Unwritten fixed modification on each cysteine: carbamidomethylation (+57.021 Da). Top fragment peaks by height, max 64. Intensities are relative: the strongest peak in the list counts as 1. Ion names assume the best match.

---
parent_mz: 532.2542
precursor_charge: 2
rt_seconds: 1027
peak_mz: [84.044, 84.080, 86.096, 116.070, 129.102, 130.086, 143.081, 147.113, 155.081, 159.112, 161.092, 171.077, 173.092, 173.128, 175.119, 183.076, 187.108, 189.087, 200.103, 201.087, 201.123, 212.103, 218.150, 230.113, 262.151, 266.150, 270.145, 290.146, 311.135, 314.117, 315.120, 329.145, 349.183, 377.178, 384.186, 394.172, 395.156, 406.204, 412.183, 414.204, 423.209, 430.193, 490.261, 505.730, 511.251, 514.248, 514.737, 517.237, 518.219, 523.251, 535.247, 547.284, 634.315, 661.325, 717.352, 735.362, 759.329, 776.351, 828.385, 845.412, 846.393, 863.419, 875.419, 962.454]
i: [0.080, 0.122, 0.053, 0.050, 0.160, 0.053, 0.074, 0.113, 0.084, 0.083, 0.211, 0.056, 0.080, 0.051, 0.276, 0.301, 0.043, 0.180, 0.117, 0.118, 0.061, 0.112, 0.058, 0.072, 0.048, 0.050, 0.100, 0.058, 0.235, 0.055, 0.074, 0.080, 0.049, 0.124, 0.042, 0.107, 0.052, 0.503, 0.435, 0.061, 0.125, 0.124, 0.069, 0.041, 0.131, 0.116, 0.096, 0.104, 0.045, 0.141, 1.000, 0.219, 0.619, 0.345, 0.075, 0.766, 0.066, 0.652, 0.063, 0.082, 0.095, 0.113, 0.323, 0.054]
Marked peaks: imm(L/I) 86.096, a2 161.092, b2-H2O 171.077, y1 175.119, b2 189.087, b3-H2O 270.145, y2 290.146, internal-VDN 329.145, y3 377.178, y4 490.261, parent-H2O 2+ 523.251, y5 547.284, y6 661.325, y7-NH3 759.329, y7 776.351, y8 875.419, y9 962.454
Peptide call: TSVDNGLSDR [0.99]
Modified residues: none | Formula: C41H70N14O19 | Calculated monoisotopic mass: 1062.4942 Da | Precursor error: -0.3 ppm | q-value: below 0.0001 | Protein match: Phosphoglycerate mutase family protein (KIW84_041825, A0A9D4X9C5)

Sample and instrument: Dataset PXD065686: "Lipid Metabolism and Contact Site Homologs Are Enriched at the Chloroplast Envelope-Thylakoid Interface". The sample originates from Lathyrus oleraceus. Digestion of the proteins employed trypsin. MS used: Orbitrap Eclipse.